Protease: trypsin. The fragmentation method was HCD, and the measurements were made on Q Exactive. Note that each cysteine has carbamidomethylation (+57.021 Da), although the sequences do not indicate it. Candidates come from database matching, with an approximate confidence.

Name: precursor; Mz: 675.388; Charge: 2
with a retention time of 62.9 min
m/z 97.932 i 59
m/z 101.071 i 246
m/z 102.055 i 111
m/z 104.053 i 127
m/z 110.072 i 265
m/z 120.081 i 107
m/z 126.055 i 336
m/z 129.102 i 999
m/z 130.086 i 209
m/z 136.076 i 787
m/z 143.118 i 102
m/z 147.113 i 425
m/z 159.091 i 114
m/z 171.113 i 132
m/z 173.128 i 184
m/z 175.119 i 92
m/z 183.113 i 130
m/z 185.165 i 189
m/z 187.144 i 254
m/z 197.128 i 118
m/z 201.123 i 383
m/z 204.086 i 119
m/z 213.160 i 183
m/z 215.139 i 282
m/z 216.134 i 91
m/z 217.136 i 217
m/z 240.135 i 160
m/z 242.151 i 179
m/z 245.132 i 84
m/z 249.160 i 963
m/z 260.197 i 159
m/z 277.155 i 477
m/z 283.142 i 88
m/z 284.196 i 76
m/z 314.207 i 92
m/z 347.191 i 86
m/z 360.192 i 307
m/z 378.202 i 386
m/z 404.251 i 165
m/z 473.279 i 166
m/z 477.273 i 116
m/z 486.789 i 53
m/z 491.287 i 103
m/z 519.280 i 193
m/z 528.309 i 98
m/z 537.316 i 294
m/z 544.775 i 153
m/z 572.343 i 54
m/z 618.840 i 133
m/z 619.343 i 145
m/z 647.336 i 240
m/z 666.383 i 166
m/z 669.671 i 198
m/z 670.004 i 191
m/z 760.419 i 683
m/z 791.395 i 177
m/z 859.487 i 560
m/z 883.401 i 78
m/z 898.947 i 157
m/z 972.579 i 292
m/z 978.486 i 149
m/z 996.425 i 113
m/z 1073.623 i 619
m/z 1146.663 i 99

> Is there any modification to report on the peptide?
Negative.

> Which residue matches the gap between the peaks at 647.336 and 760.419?
Taking the difference yields 113.083, in agreement with leucine or isoleucine (L/I), residue mass 113.084.

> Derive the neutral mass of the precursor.
Neutral mass: 1348.761 Da; formula: (m/z − 1.00728) × 2.

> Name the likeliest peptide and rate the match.
LYTLVIQDKEK
Estimated probability: 99%

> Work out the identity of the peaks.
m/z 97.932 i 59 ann unknown
m/z 101.071 i 246 ann Q immonium
m/z 102.055 i 111 ann E immonium
m/z 104.053 i 127 ann unknown
m/z 110.072 i 265 ann unknown
m/z 120.081 i 107 ann unknown
m/z 126.055 i 336 ann unknown
m/z 129.102 i 999 ann y1-H2O
m/z 130.086 i 209 ann y1-NH3
m/z 136.076 i 787 ann Y immonium
m/z 143.118 i 102 ann unknown
m/z 147.113 i 425 ann y1
m/z 159.091 i 114 ann unknown
m/z 171.113 i 132 ann unknown
m/z 173.128 i 184 ann unknown
m/z 175.119 i 92 ann unknown
m/z 183.113 i 130 ann unknown
m/z 185.165 i 189 ann internal-LV-CO
m/z 187.144 i 254 ann internal-TL-CO
m/z 197.128 i 118 ann internal-TL-H2O
m/z 201.123 i 383 ann unknown
m/z 204.086 i 119 ann unknown
m/z 213.160 i 183 ann internal-LV
m/z 215.139 i 282 ann internal-TL
m/z 216.134 i 91 ann unknown
m/z 217.136 i 217 ann unknown
m/z 240.135 i 160 ann unknown
m/z 242.151 i 179 ann internal-IQ
m/z 245.132 i 84 ann unknown
m/z 249.160 i 963 ann a2
m/z 260.197 i 159 ann unknown
m/z 277.155 i 477 ann b2
m/z 283.142 i 88 ann unknown
m/z 284.196 i 76 ann unknown
m/z 314.207 i 92 ann internal-TLV
m/z 347.191 i 86 ann unknown
m/z 360.192 i 307 ann b3-H2O
m/z 378.202 i 386 ann b3
m/z 404.251 i 165 ann y3
m/z 473.279 i 166 ann b4-H2O
m/z 477.273 i 116 ann internal-YTLV
m/z 486.789 i 53 ann y8++
m/z 491.287 i 103 ann b4
m/z 519.280 i 193 ann y4
m/z 528.309 i 98 ann y9-H2O++
m/z 537.316 i 294 ann y9++
m/z 544.775 i 153 ann unknown
m/z 572.343 i 54 ann b5-H2O
m/z 618.840 i 133 ann y10++
m/z 619.343 i 145 ann y10++ isotope
m/z 647.336 i 240 ann y5
m/z 666.383 i 166 ann prec-H2O++
m/z 669.671 i 198 ann unknown
m/z 670.004 i 191 ann unknown
m/z 760.419 i 683 ann y6
m/z 791.395 i 177 ann unknown
m/z 859.487 i 560 ann y7
m/z 883.401 i 78 ann unknown
m/z 898.947 i 157 ann unknown
m/z 972.579 i 292 ann y8
m/z 978.486 i 149 ann unknown
m/z 996.425 i 113 ann unknown
m/z 1073.623 i 619 ann y9
m/z 1146.663 i 99 ann unknown

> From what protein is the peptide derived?
Large ribosomal subunit protein eL38 (NEMVEDRAFT_v1g226298, A7RKV4), residues 42 to 52.

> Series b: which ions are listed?
b2, b3 and b4.

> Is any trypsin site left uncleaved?
1; cleavage was missed after K9.

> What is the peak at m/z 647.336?
The peak at m/z 647.336 is assigned to y5, which represents the last 5 residues (QDKEK), charge 1+.